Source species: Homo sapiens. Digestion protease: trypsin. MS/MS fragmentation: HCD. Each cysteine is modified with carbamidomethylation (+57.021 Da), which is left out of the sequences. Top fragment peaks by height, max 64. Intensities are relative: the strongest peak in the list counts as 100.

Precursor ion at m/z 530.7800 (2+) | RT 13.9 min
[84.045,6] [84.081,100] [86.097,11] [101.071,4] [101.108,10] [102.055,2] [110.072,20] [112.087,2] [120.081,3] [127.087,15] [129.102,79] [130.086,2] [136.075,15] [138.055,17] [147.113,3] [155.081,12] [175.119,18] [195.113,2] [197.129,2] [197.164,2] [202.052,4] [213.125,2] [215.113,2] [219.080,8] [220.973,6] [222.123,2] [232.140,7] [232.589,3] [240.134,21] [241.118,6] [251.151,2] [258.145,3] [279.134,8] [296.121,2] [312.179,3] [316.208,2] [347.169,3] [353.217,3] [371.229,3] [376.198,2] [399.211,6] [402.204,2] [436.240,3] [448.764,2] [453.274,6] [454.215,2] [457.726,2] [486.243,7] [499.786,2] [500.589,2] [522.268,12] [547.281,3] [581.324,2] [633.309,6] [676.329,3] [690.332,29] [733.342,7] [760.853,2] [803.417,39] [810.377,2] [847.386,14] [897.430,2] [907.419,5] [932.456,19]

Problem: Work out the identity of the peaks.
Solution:
m/z 175.119: y1 +R
m/z 312.179: y2 +H
m/z 399.211: y3 +S
m/z 486.243: y4 +S
m/z 633.309: y5 +F
m/z 690.332: y6 +G
m/z 803.417: y7 +L
m/z 932.456: y8 +E
m/z 258.145: b2 +KE
m/z 371.229: b3 +L
m/z 457.726: y8-H2O 2+
m/z 240.134: b2-H2O
m/z 241.118: b2-NH3
m/z 353.217: b3-H2O
m/z 101.108: a1
m/z 522.268: precursor-NH3 2+
m/z 84.045: immonium E-H2O
m/z 84.081: immonium K-NH3
m/z 86.097: immonium L/I
m/z 102.055: immonium E
m/z 110.072: immonium H
m/z 112.087: immonium R-NH3
m/z 120.081: immonium F

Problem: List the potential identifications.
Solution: KELGFSSHR
Conf.: high, 99%

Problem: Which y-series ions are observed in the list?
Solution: y1, y2, y3, y4, y5, y6, y7 and y8.

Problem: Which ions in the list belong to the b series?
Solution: b2 and b3.

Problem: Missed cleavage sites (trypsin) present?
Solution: The count is 1, after K1.